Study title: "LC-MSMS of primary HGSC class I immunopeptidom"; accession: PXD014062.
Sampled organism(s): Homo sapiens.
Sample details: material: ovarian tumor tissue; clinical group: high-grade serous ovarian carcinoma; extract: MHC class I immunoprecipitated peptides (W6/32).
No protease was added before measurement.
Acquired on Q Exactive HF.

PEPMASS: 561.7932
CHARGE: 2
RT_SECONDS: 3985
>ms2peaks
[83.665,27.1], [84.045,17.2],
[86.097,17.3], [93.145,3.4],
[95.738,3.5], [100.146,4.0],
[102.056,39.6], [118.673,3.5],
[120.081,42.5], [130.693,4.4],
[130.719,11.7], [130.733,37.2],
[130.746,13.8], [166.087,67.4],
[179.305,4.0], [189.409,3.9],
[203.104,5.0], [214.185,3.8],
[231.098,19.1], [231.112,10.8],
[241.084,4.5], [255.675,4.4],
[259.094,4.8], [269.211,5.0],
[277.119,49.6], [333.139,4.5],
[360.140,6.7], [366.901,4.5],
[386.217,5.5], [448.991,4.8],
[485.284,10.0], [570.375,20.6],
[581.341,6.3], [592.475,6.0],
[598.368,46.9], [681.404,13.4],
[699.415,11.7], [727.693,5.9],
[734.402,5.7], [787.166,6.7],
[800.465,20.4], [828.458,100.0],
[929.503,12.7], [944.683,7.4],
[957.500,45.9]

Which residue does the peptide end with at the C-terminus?
Phenylalanine, i.e. F.

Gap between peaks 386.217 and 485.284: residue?
With a residue mass of 99.068, valine (V) matches the gap of 99.067.

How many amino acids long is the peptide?
It has 9 residues.

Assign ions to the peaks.
166.087: y1 +F; 386.217: b3 +QRT; 485.284: b4 +V; 598.368: b5 +I; 699.415: b6 +T; 828.458: b7 +E; 957.500: b8 +E; 277.119: y2-H2O; 581.341: b5-NH3; 681.404: b6-H2O; 570.375: a5; 800.465: a7; 929.503: a8; 203.104: int. TE-CO; 231.098: int. TE; 241.084: int. EE-H2O; 259.094: int. EE; 360.140: int. TEE; 84.045: imm. E-H2O; 86.097: imm. L/I; 102.056: imm. E; 120.081: imm. F

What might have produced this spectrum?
{"QRTVITEEF": 0.99}

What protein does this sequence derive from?
Far upstream element-binding protein 3 (FUBP3, Q96I24), residues 74 to 82.

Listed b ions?
b3, b4, b5, b6, b7 and b8.

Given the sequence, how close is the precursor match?
Theoretical m/z = 561.7931, thus error = +0.1 ppm.

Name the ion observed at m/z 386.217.
At m/z 386.217 the ion is b3, which denotes the first 3 residues (QRT), charge 1+.